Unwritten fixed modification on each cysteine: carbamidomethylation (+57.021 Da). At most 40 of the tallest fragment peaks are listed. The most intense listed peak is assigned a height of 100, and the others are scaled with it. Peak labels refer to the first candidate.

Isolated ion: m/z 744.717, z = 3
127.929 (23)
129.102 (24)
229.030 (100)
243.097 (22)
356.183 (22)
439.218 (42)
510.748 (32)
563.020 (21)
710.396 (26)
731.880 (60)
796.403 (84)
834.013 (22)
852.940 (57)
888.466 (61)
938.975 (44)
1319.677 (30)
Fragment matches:
b2	243.097
b3	356.183
b4-H2O	439.218
y9^2	510.748
y13^2	731.880
y14^2	796.403
y15^2	852.940
y16^2	888.466
y17^2	938.975
Proposed peptides:
- (ac)-AELTALESLIEMGFPRGRAE: fairly high, 90%
Modifications: acetylation on the N-terminus
Chemical formula: C97H158N26O32S
Monoisotopic mass: 2231.1256 Da
Intensity explained: 63%
Backbone bonds with an ion: 7 of 19
Protein: UBX domain-containing protein 1 (UBXN1, Q04323)
Residues: 2-21
Organism: Homo sapiens
Neutral mass: 2231.129 Da
Order not shown by the fragments: A1-E2, S8-E11, M12-E20

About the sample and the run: This sample is of Homo sapiens origin. The sample: material: frontal cortex; clinical group: Alzheimer's disease. Protein digestion was performed with Lys-N. Precursors were fragmented using HCD; instrument: Orbitrap Eclipse.